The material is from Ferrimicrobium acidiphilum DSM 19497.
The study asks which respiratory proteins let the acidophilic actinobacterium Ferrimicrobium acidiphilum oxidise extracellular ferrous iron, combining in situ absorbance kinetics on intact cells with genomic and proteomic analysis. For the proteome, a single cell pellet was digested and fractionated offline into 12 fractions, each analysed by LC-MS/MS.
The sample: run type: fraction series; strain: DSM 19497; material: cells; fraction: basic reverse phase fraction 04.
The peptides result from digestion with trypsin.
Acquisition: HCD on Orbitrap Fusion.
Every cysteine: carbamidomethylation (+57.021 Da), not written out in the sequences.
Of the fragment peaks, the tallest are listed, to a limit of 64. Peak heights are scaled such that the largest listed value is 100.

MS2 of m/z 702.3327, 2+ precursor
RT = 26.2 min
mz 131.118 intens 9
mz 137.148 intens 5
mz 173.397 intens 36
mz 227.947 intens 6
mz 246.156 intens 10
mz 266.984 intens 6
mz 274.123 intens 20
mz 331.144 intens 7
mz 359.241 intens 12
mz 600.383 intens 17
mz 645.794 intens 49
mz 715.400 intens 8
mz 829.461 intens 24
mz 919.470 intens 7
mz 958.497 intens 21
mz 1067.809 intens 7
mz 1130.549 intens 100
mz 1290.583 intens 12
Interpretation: ICGDENDGALIAR (99%)
Intensity explained: 76% | Backbone bonds with an ion: 8 of 12 | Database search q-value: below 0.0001 | Protein: Pyrroline-5-carboxylate reductase (proC, A0A0D8FWI9) | Protein positions: 124-136 | Organism: Ferrimicrobium acidiphilum | Neutral mass: 1402.651 Da | Order not shown by the fragments: N6-D7, G8-L10, A12-R13
Peaks accounted for: y2 (246.156), b2 (274.123), b3 (331.144), y3 (359.241), y6 (600.383), y12(2+) (645.794), y8 (829.461), y9 (958.497), y11 (1130.549), y12 (1290.583)